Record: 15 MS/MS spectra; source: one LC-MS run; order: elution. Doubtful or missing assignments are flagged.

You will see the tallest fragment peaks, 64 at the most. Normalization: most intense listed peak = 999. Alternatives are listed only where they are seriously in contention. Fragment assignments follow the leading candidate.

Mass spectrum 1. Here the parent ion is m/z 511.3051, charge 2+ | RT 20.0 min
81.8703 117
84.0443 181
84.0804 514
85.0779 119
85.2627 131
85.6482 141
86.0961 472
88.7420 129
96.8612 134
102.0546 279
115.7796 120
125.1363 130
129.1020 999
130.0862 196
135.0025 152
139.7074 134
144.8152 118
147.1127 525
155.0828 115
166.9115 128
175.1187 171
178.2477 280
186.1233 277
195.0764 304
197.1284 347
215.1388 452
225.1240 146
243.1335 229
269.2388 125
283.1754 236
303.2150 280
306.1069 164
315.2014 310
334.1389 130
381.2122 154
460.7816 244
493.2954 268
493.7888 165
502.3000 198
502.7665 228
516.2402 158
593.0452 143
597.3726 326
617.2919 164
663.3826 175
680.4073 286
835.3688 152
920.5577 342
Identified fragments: no ion series assigned
Peptide call: not identified

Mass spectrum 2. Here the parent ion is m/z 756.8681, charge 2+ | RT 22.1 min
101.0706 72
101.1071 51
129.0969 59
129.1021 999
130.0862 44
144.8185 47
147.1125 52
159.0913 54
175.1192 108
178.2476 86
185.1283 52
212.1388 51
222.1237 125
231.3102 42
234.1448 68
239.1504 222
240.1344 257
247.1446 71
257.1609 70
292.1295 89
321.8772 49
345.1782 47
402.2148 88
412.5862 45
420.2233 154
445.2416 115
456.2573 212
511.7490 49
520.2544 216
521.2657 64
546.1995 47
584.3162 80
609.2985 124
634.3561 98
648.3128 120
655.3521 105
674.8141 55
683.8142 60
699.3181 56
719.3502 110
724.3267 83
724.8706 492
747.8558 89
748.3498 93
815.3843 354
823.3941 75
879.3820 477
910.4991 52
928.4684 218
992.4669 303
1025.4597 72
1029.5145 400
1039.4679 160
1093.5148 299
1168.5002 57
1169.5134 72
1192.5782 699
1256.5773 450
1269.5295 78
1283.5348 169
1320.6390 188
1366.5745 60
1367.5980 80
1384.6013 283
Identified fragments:
101.07	Imm-Q
101.11	a1
175.12	y1
239.15	b2-18
240.13	b2-17
257.16	b2
402.21	b3-18
420.22	b3
456.26	y4-64
520.25	y4
584.32	y5-64
634.36	b5
648.31	y5
655.35	y6-64
683.81	y11-18^2+
719.35	y6
724.87	p-64^2+
748.35	p-17^2+
815.38	y7-64
879.38	y7
928.47	y8-64
992.47	y8
1029.51	y9-64
1093.51	y9
1192.58	y10-64
1256.58	y10
1320.64	y11-64
1367.60	y11-17
Peptide call: KQYTIC[Carbamidomethyl]AQPM[Oxidation]TR (secure, 99%)
Chemical formula: C63H105N19O20S2
Bond coverage: 8 of 11
Order taken from the database: K1-Q2, P9-T11

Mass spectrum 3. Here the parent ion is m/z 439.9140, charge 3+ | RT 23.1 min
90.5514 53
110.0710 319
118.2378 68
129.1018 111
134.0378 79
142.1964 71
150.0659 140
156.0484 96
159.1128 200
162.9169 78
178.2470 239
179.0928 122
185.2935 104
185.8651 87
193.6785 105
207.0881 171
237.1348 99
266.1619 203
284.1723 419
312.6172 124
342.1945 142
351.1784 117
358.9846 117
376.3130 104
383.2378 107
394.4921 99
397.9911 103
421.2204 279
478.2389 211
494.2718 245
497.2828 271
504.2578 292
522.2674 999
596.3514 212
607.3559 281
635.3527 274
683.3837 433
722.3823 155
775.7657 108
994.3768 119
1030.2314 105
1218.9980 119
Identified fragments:
110.07	Imm-H
129.10	y1-18
237.13	internal-VH
266.16	y2-18
284.17	y2
342.19	y6^2+
351.18	internal-NVH
383.24	y3
421.22	b3
494.27	a4
497.28	y4
504.26	b4-18
522.27	b4
596.35	y5
607.36	a5
635.35	b5
683.38	y6
722.38	b6
Peptide call: RTYTISVNVHK (secure, 99%)
Chemical formula: C58H96N18O17
Bond coverage: 7 of 10
Order taken from the database: R1-Y3, H10-K11

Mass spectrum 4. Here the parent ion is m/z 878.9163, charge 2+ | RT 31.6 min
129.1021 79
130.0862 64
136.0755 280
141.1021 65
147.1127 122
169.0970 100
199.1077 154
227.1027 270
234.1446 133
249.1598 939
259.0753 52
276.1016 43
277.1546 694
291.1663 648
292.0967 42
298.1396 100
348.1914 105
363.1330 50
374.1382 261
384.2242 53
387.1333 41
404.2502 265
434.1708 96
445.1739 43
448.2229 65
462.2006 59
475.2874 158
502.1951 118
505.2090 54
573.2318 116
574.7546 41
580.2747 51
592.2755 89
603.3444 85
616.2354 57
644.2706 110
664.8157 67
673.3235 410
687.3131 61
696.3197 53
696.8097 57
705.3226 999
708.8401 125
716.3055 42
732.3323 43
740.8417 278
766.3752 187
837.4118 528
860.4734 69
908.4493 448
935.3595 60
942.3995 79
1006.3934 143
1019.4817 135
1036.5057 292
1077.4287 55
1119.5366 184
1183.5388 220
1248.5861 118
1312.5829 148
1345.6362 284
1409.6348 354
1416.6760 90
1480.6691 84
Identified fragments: no ion series assigned
Peptide call: no peptide assigned

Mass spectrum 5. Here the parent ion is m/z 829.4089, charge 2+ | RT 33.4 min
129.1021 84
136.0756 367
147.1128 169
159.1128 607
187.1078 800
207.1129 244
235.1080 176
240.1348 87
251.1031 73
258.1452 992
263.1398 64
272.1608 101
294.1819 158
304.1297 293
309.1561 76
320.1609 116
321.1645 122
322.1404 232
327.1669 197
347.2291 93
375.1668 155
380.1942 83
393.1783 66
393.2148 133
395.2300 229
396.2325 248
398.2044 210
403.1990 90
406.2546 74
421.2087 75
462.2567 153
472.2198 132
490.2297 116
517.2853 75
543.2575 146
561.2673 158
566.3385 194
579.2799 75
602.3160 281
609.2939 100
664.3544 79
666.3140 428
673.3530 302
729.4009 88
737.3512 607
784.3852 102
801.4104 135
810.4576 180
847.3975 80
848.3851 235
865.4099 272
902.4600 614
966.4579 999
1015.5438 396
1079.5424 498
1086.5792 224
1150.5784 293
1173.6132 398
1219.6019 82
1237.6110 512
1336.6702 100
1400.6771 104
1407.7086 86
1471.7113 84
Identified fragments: no ion series assigned
Peptide call: unknown

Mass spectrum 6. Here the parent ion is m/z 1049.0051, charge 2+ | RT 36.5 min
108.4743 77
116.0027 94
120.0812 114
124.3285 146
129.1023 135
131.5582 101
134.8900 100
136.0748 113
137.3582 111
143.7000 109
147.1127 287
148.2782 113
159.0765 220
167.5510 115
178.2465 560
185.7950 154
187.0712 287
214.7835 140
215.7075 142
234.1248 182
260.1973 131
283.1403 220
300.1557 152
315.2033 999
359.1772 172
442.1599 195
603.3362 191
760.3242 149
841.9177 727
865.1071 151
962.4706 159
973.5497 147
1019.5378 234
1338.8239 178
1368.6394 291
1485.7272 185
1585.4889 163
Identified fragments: no ion series assigned
Peptide call: unidentified

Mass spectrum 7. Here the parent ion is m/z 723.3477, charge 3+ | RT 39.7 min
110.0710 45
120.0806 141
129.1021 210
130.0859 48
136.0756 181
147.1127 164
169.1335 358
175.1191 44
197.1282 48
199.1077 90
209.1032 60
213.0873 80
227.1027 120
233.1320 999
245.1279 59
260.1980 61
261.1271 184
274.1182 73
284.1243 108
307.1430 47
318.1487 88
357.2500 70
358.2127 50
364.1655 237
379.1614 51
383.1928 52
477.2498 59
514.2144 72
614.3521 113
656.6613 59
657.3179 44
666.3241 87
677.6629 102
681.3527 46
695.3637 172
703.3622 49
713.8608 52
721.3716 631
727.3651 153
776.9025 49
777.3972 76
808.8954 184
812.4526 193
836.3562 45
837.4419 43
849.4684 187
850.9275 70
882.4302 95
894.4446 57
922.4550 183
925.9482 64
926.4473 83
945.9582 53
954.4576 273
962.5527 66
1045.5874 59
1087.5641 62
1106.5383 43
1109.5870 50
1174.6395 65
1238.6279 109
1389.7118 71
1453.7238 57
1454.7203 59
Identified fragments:
120.08	Imm-F
129.10	y1-18
130.09	y1-17
136.08	Imm-Y
147.11	y1
197.13	b2-64
233.13	a2
245.13	internal-PF
261.13	b2
307.14	y2
318.15	b3
358.21	internal-PFI
364.17	y3
379.16	internal-YSQ
477.25	y4
695.36	y12-64^2+
721.37	y6
727.37	y12^2+
808.90	y13^2+
849.47	y7
882.43	y14^2+
922.46	y16-64^2+
925.95	y15^2+
926.45	y15^2+ M+1
954.46	y16^2+
962.55	y8
1045.59	y9-64
1109.59	y9
1238.63	y10
1453.72	y12
1454.72	y12 M+1
Peptide call: M[Oxidation]IGSFYSQEM[Oxidation]LKPFIGC[Carbamidomethyl]K (secure, 99%)
Chemical formula: C97H150N22O28S3
Bond coverage: 14 of 17
Order taken from the database: M1-I2, S7-Q8, P13-F14

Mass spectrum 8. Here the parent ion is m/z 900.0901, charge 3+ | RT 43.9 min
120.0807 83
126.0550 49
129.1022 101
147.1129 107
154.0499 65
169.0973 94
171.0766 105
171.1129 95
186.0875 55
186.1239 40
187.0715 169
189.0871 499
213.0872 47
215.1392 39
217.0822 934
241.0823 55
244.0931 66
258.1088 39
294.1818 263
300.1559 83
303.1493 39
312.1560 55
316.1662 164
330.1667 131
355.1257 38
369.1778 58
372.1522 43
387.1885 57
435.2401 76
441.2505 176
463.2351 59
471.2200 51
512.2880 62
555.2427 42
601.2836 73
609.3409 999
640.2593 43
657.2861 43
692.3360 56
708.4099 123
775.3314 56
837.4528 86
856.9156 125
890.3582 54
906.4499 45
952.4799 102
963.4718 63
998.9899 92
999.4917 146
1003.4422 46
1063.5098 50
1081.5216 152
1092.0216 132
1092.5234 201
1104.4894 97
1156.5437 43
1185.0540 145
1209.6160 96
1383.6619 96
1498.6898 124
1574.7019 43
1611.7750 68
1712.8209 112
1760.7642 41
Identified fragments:
120.08	Imm-F
129.10	y1-18
147.11	y1
244.09	b2
258.11	internal-GEA
294.18	y2
300.16	internal-ELG
312.16	internal-TLD-18
316.17	internal-PAF
330.17	internal-TLD
372.15	internal-GEAN
441.25	y3
463.24	internal-PAFF
512.29	y4
609.34	y5
708.41	y6
837.45	y7
952.48	y8
1063.51	y9-18
1081.52	y9
1209.62	y10
Peptide call: NELGEGEANVTLDM[Oxidation]KEDEVPAFFK (probable, 90%)
Chemical formula: C117H180N28O43S
Bond coverage: 11 of 23
Order taken from the database: N1-E2, L3-M14

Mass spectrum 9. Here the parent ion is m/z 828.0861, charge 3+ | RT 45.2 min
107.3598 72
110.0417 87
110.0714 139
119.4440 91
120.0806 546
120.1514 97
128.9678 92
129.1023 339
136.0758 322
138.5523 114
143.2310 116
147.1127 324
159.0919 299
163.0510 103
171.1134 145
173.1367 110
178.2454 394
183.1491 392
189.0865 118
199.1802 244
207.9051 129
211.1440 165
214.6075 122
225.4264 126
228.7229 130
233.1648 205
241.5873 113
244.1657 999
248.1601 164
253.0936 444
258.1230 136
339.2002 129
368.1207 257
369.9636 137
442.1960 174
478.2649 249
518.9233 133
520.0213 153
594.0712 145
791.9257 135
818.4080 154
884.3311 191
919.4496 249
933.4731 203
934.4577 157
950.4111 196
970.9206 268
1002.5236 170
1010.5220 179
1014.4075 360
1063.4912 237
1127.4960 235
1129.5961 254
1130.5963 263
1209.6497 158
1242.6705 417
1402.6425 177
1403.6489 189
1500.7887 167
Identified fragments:
120.08	Imm-F
129.10	y1-18
136.08	Imm-Y
147.11	y1
244.17	y2
442.20	internal-PENT
478.26	b4
818.41	b7
919.45	b8
950.41	y8-64
1014.41	y8
1063.49	y9-64
1127.50	y9
1129.60	b10
1130.60	b10 M+1
1242.67	b11
Peptide call: KTTFPENTPILILDEM[Oxidation]TYDPK (probable, 90%)
Chemical formula: C112H176N24O37S
Bond coverage: 9 of 20
Order taken from the database: K1-F4, P5-N7, P9-I10, D14-D19

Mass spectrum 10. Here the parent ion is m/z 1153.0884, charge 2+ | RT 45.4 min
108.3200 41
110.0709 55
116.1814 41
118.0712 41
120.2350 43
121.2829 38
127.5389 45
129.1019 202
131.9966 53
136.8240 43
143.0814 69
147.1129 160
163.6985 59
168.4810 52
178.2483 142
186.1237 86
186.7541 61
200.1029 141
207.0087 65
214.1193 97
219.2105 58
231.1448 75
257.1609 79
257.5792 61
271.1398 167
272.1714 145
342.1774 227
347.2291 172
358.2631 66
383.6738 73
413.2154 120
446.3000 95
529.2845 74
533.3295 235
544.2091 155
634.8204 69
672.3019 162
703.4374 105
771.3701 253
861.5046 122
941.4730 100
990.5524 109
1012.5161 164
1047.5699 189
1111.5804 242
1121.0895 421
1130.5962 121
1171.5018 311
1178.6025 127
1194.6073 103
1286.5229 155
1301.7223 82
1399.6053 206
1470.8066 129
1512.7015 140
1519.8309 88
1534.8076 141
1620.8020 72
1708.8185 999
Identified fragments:
129.10	y1-18
147.11	y1
347.23	y3
446.30	y4
533.33	y5
544.21	internal-PADME
672.30	b6
703.44	y7
771.37	b7
861.50	y9
941.47	b9
990.55	y10
1012.52	b10
1047.57	y11
1111.58	b11
1121.09	p-64^2+
1194.61	y12
1534.81	y16
Peptide call: KPADMEVGLAVM[Oxidation]GESAGISVSIK (secure, 99%)
Chemical formula: C98H169N25O34S2
Bond coverage: 13 of 22
Order taken from the database: K1-E6, G8-L9, S15-A16, G17-I18, S21-I22

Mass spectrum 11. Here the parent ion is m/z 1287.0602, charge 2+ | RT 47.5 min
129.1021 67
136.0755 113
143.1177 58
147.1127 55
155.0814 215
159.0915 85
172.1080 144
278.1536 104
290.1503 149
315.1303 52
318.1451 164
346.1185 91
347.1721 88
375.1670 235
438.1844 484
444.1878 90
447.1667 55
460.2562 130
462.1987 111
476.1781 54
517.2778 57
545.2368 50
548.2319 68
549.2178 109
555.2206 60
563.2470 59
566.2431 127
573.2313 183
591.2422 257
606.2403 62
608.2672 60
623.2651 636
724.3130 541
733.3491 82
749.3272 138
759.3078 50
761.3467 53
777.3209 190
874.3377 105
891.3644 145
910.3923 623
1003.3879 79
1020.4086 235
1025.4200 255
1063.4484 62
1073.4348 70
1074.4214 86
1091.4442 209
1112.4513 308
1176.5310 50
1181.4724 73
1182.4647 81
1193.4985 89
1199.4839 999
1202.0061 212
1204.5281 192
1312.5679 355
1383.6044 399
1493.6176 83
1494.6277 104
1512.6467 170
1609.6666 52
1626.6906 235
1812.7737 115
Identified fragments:
129.10	y1-18
136.08	Imm-Y
143.12	a2
147.11	y1
155.08	internal-PG
159.09	Imm-W
278.15	y2
315.13	internal-NEA
318.15	internal-PGY
346.12	internal-GQC[Carbamidomethyl]
375.17	internal-PGYG
438.18	y3
447.17	internal-TGQC[Carbamidomethyl]
462.20	internal-PGYGS
476.18	internal-SSDW
548.23	y4-18
549.22	y4-17
566.24	y4
591.24	internal-PGYGSE
606.24	y5-17
623.27	y5
724.31	y6
733.35	a8
761.35	b8
910.39	y7
1025.42	y8
1112.45	y9
1181.47	y10-18
1182.46	y10-17
1193.50	y21-17^2+
1199.48	y10
1202.01	y21^2+
1312.57	y11
1383.60	y12
1494.63	y13-18
1512.65	y13
1609.67	y14-17
1626.69	y14
1812.77	y15
Peptide call: GLPGYGSEWNEAISSDWTGQC[Carbamidomethyl]MK (secure, 99%)
Chemical formula: C111H161N29O38S2
Bond coverage: 16 of 22
Order taken from the database: G1-L2, P3-E8

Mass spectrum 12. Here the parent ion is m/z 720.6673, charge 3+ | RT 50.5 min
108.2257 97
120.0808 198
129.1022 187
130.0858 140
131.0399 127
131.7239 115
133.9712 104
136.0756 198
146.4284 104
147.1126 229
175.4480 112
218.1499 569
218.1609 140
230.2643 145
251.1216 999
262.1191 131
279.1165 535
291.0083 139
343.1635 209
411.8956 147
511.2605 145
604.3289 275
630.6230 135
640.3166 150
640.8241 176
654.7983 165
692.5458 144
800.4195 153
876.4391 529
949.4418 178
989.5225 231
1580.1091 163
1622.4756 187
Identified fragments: no ion series assigned
Peptide call: not identified

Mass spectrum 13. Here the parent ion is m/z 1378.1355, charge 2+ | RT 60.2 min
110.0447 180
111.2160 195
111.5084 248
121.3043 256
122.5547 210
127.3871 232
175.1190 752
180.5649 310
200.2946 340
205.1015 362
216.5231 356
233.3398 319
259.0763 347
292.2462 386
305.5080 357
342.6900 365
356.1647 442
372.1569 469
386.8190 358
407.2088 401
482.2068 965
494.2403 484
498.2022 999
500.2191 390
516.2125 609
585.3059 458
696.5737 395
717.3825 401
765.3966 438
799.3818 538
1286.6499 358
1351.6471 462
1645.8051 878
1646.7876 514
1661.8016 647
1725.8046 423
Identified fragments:
175.12	y1
356.16	b3
407.21	y3
482.21	b5-18
500.22	b5
765.40	y7
1661.80	y15-64
1725.80	y15
Peptide call: [Gln->pyro-Glu]-QMLSGIQGMTPDVQNM[Oxidation]M[Oxidation]LSSIATMR (favoured, 65%) or [Gln->pyro-Glu]-QM[Oxidation]LSGIQGMTPDVQNM[Oxidation]MLSSIATMR (outside chance, 5%) or [Gln->pyro-Glu]-QM[Oxidation]LSGIQGMTPDVQNMM[Oxidation]LSSIATMR (outside chance, 5%)

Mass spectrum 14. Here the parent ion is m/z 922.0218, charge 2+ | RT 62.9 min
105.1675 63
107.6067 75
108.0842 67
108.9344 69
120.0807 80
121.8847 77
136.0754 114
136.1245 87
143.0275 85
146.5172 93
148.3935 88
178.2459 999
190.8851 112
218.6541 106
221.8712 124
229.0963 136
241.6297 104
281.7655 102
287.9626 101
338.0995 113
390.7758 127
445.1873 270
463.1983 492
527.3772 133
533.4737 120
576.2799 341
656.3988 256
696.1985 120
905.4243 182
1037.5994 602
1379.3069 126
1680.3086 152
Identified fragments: no ion series assigned
Peptide call: not identified

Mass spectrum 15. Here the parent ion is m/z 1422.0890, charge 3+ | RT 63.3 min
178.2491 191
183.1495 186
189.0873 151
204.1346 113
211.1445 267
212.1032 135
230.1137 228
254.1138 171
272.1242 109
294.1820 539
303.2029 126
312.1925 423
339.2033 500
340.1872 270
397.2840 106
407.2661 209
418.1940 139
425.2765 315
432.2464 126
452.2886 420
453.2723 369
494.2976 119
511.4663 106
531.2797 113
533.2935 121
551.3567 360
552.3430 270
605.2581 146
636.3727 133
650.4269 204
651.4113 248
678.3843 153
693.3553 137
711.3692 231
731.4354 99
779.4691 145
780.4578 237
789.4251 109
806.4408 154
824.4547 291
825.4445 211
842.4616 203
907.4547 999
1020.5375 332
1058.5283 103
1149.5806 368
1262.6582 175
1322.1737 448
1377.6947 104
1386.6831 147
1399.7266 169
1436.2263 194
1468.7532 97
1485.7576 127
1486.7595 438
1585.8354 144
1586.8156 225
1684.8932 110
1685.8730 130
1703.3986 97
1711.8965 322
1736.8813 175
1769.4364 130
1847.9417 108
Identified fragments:
183.15	internal-PL-28
189.09	b2
204.13	y2
211.14	internal-PL
212.10	internal-PN
230.11	internal-TQ
272.12	b3-18
294.18	internal-PLT-18
303.20	y3
312.19	internal-PLT
339.20	internal-QPL
340.19	internal-ELP
418.19	b4
425.28	internal-PLTL
432.25	y4
452.29	internal-LPLQ
453.27	internal-IELP
533.29	y5
551.36	internal-PLQLV
605.26	internal-PNYTE
650.43	internal-PLQLVV
711.37	b7-18
824.45	b8-18
825.44	b8-17
842.46	b8
907.45	y8
1020.54	y9
1149.58	y10
1262.66	y11
1322.17	y25^2+
1377.69	y26-18^2+
1386.68	y26^2+
1399.73	y12
1436.23	y27^2+
1468.75	y13-18
1485.76	y28^2+
1486.76	y13
1585.84	y14
1684.89	y15
Peptide call: STTQPLTLPLQLVVEPAAGTTMSELVVSHIELPNYTEVGK with an M+1 precursor (probable, 90%)
Chemical formula: C190H312N46O62S
Bond coverage: 19 of 39
Order taken from the database: S1-T2, T3-Q4, P5-L8, P9-L12, P16-L25, P33-Y35, G39-K40

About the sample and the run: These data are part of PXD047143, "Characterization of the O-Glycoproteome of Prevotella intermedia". Organism: Prevotella intermedia ATCC 25611 = DSM 20706. Sample details: strain: ATCC 25611. Protein digestion was performed with trypsin. Which instrument? Orbitrap Fusion Lumos.